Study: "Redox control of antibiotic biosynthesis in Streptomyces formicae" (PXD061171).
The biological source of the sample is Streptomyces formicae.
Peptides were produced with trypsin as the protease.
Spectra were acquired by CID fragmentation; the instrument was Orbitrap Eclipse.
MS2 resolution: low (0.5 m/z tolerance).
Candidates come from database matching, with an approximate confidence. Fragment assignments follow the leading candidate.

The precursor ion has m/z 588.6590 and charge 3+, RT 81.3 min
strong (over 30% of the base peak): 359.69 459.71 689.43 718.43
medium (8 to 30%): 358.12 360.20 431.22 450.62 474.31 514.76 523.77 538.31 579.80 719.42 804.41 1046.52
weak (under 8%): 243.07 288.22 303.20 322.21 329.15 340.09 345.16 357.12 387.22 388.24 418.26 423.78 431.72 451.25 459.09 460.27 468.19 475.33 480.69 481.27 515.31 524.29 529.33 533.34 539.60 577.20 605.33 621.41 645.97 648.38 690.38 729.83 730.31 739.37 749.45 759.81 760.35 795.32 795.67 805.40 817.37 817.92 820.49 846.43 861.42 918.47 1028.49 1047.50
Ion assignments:
| m/z | ion |
|---|---|
| 288.22 | y2+ |
| 359.69 | y6++ |
| 387.22 | y3+ |
| 418.26 | b1+ |
| 423.78 | y7++ |
| 431.22 | b6++ |
| 450.62 | b7-H2O++ |
| 459.71 | b7++ |
| 474.31 | y4+ |
| 514.76 | b8-H2O++ |
| 523.77 | b8++ |
| 533.34 | b2+ |
| 538.31 | y10++ |
| 621.41 | y5+ |
| 689.43 | b4+ or b11++ |
| 718.43 | y6+ |
| 719.42 | y6+ iso1 |
| 804.41 | b5+ |
| 805.40 | b5+ iso1 |
| 846.43 | y7+ |
| 861.42 | b6+ |
| 918.47 | b7+ |
| 1046.52 | b8+ |
| 1047.50 | b8+ iso1 |
Ranking: {"(tmtpro)-LDGVDGGQPFSVLR": 0.99}
Elemental formula: C72[13C]7H127N19[15N]2O24
Theoretical neutral mass: 1762.9538 Da
Backbone bonds with an ion: 11 of 13
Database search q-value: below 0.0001
Protein match: Putative secreted protein (KY5_1774c, A0A291Q5B0)
Neutral mass: 1762.955 Da